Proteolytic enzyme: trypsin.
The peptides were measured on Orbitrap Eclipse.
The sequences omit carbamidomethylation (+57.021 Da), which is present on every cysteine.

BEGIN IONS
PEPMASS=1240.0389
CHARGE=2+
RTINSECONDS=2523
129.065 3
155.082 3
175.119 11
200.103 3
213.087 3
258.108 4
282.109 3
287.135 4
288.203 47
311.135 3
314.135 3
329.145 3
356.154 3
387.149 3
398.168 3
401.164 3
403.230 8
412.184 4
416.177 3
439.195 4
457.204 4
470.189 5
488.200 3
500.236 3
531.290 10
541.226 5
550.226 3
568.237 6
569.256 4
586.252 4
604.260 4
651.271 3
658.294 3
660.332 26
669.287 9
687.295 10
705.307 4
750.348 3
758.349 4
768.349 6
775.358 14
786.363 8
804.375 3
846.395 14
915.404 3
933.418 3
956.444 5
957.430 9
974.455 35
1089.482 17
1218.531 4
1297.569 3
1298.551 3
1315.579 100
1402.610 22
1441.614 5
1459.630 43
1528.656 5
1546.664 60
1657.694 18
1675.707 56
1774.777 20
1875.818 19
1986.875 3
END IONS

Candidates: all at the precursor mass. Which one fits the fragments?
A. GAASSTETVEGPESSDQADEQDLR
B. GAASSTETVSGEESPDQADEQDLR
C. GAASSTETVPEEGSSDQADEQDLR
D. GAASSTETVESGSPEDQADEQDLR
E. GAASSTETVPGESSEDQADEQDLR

Answer: D
Count of matched b and y ions: 20 for A, 19 for B, 18 for C, 24 for D and 19 for E.

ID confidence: 99%
Annotation:
129.065  b2
175.119  y1
200.103  b3
258.108  internal EQ
287.135  b4
288.203  y2
314.135  internal SPE
329.145  internal SGSP
356.154  b5-H2O
403.230  y3
457.204  b6-H2O
470.189  internal PEDQ
531.290  y4
541.226  internal PEDQA
586.252  b7-H2O
604.260  b7
660.332  y5
687.295  b8-H2O
705.307  b8
775.358  y6
786.363  b9-H2O
804.375  b9
846.395  y7
915.404  b10-H2O
933.418  b10
956.444  y8-H2O
957.430  y8-NH3
974.455  y8
1089.482  y9
1218.531  y10
1297.569  y11-H2O
1298.551  y11-NH3
1315.579  y11
1402.610  y12
1441.614  y13-H2O
1459.630  y13
1528.656  y14-H2O
1546.664  y14
1657.694  y15-H2O
1675.707  y15
1774.777  y16
1875.818  y17